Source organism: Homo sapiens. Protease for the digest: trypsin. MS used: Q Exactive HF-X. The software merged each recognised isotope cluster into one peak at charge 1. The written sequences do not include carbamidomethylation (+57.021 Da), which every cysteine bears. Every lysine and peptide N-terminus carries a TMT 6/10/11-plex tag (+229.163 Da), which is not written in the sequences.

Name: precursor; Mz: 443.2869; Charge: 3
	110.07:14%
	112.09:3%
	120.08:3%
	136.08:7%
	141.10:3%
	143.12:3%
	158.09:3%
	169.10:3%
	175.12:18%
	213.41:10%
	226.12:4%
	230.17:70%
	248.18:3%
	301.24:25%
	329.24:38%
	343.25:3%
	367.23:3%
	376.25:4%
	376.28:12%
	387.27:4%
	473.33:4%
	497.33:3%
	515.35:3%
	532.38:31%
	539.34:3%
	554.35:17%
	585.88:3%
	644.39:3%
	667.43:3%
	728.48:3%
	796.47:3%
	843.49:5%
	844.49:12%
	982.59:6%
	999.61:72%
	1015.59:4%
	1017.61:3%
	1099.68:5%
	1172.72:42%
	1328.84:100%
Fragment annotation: imm. R-17 (112.09); internal PA-28 (141.10); y1-17 (158.09); internal PA (169.10); y1 (175.12); internal PAG (226.12); whole tag (230.17); a1 (301.24); b1 (329.24); b3 (497.33); y2-17 (515.35); y2 (532.38); b4 (554.35); y3-17 (644.39); b5 (667.43); b6 (796.47); y7-17 (982.59); y7 (999.61)
Matches:
1) VPAGLEKR	very strong, 99%
Modified residues: only the fixed ones
Monoisotopic mass: 1326.8389 Da
Error: -0.0 ppm
Bonds covered: 6 of 7
Precursor neutral mass: 1326.839 Da
Residues the ladder does not order: P2-A3